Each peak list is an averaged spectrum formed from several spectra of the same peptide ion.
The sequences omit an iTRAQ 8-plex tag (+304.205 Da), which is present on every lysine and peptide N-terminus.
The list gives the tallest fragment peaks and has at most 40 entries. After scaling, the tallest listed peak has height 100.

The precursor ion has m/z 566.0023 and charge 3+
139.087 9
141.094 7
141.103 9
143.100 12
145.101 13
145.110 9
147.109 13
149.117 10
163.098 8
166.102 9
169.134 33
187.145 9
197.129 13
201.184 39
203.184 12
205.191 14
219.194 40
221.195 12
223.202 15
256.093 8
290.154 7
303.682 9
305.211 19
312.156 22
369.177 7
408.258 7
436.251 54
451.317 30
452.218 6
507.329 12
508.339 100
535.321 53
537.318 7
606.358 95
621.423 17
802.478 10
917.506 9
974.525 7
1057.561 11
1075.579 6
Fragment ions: 169.134 [internal PV-CO] | 197.129 [internal PV] | 305.211 [cleaved tag] | 312.156 [internal PVD] | 369.177 [internal PVDG] | 408.258 [a1] | 436.251 [b1] | 451.317 [y1] | 507.329 [a2] | 508.339 [y2] | 535.321 [b2] | 606.358 [b3] | 621.423 [y3] | 802.478 [b5] | 917.506 [b6] | 974.525 [b7] | 1057.561 [b8-H2O] | 1075.579 [b8]
ID: MVAPVDGTIGK
Match confidence: 0.99
Molecular formula: C61[13C]14H130N18[15N]2O21S; Calculated monoisotopic mass: 1694.9851 Da; Matched intensity: 65%; Source protein: PTS system glucose-specific EIIA component (crr, P69783); Location: 60-70; Organism: Escherichia coli; Order taken from the database: P4-V5

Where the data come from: The sample material stems from Escherichia coli. Fragmentation technique: HCD.